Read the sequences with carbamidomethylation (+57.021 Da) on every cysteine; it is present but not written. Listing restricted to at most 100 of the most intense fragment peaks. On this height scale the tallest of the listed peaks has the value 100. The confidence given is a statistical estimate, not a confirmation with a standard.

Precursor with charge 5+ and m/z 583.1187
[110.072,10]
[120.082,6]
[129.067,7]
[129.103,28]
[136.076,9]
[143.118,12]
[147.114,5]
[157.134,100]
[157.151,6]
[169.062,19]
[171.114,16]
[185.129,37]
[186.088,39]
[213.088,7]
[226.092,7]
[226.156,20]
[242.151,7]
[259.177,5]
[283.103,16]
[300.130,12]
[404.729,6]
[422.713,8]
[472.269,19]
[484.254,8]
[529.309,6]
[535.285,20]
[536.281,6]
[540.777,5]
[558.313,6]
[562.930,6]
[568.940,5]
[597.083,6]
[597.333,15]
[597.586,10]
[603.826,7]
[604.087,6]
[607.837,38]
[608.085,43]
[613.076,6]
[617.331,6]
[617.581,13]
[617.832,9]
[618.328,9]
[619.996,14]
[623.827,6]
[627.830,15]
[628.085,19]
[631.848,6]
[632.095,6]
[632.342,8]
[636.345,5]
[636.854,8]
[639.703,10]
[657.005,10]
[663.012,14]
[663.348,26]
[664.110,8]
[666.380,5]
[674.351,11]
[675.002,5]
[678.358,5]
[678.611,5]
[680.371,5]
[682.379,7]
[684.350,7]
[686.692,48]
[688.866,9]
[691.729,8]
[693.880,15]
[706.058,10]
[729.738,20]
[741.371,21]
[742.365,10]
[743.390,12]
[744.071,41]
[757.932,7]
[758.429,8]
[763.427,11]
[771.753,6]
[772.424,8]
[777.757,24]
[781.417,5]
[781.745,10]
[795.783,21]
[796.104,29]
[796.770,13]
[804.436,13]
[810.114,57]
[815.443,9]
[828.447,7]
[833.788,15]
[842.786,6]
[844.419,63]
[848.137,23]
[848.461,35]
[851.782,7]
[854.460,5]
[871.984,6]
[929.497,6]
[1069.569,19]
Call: ALGQNPTNAEIRK[Carbamyl]VLGHPKPEELNSR
Reliability: 0.75
Lower-ranked matches: none in contention
Peak annotations:
ion	m/z
Imm-H	110.072
a2	157.134
b2	185.129
b3	242.151
int. GQN	300.130
y7++	422.713
b5	484.254
y9++	535.285
y10++	603.826
y5	618.328
y17+++	682.379
y12++	688.866
y18+++	706.058
y19+++	744.071
y20+++	777.757
y21+++	810.114
y14-NH3++	815.443
y7	844.419
y22+++	848.137
y9	1069.569

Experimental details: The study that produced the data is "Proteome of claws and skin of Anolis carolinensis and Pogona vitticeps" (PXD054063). Species in the dataset: Anolis carolinensis and Pogona vitticeps. The sample: material: back skin. Digestion was done with trypsin. Fragmentation was carried out by HCD, with Orbitrap Exploris 480 as the instrument.